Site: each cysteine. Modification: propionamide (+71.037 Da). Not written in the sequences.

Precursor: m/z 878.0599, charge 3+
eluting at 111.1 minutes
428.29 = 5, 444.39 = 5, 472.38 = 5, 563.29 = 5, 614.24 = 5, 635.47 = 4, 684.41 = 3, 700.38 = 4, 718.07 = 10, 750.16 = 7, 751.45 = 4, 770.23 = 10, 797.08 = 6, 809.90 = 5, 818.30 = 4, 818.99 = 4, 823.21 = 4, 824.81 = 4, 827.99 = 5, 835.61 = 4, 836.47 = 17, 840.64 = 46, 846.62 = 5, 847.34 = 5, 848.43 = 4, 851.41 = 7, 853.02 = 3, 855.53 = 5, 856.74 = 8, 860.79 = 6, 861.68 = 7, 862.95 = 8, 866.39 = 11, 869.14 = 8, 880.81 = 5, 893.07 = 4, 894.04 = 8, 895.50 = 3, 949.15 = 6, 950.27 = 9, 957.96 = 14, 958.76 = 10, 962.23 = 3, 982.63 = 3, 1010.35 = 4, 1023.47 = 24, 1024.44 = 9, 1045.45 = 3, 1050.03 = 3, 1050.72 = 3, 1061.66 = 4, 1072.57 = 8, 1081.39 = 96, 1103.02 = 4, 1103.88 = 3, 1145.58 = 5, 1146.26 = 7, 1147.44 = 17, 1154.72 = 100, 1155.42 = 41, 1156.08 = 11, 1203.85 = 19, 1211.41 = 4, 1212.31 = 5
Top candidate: GGPIFDMEDGDMEIGM(ox)GIHGEPGVR, 0.95
Formula: C110H170N30O39S3; Calculated monoisotopic mass: 2631.1404 Da; Error: +6.6 ppm; Share of listed intensity explained: 42%; Protein: Dihydroxyacetone kinase subunit DhaK (CPZ25_014550, A0A4P9CD33); Position in protein: 204-228; Organism: Eubacterium maltosivorans; Order taken from the database: G1-I4, E8-M12, E13-M16, G17-I18, G20-E21, P22-R25
Peaks accounted for: 1154.72 (y21++) | 1081.39 (y20++) | 1023.47 (y19++) | 957.96 (y18++) | 770.23 (y21+++) | 856.74 (b16++) | 428.29 (y4+) | 614.24 (y6+) | 472.38 (b5+) | 1103.02 (b21++) | 751.45 (y7+) | 700.38 (b7-H2O+) | 684.41 (y13++)

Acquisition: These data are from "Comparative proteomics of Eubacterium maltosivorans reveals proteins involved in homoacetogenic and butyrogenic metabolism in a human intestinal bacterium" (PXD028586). Species: Eubacterium maltosivorans. The sample: material: cells; time: late exponential phase. The protease here was trypsin. Fragmentation was carried out by CID, with LTQ Orbitrap as the instrument. Fragment tolerance: 0.5 m/z.